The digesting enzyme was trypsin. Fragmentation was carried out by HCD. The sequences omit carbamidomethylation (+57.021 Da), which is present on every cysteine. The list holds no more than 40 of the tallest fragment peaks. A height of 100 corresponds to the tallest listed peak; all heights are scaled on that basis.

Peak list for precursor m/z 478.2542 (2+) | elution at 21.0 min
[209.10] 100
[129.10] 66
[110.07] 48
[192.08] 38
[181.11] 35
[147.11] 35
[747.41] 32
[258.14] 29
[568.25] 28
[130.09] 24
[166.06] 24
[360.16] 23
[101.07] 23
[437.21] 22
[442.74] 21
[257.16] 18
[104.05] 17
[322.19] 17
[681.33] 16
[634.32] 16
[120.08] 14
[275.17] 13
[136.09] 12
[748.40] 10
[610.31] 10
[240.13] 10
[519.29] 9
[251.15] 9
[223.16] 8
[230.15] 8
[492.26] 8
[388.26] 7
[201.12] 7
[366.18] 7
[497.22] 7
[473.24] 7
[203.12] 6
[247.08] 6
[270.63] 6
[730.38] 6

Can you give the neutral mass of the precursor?
954.494 Da [(m/z − 1.00728) × 2].

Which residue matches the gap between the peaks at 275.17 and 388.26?
The residue mass of leucine or isoleucine (L/I) is 113.08, which matches the gap of 113.09.

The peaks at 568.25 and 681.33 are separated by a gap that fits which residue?
The distance between the peaks is 113.08, which fits the residue mass of leucine or isoleucine (L/I), 113.08.

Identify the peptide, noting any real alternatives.
AHLDMLQK, very high, 99%

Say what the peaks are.
101.07 = immonium Q | 104.05 = immonium M | 110.07 = immonium H | 129.10 = y1-H2O+ | 130.09 = y1-NH3+ | 147.11 = y1+ | 181.11 = a2+ | 209.10 = b2+ | 223.16 = int. HL-CO | 247.08 = int. DM | 251.15 = int. HL | 257.16 = y2-H2O+ | 258.14 = y2-NH3+ | 275.17 = y2+ | 322.19 = b3+ | 360.16 = int. LDM | 366.18 = int. HLD | 388.26 = y3+ | 437.21 = b4+ | 442.74 = y7++ | 473.24 = int. LDML | 497.22 = int. HLDM | 519.29 = y4+ | 568.25 = b5+ | 634.32 = y5+ | 681.33 = b6+ | 730.38 = y6-NH3+ | 747.41 = y6+

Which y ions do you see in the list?
y1, y2, y3, y4, y5, y6 and y7.

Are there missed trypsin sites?
Count: 0.

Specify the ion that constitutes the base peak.
The ion b2+ gives the peak at m/z 209.10; it corresponds to the first 2 residues (AH), charge 1+.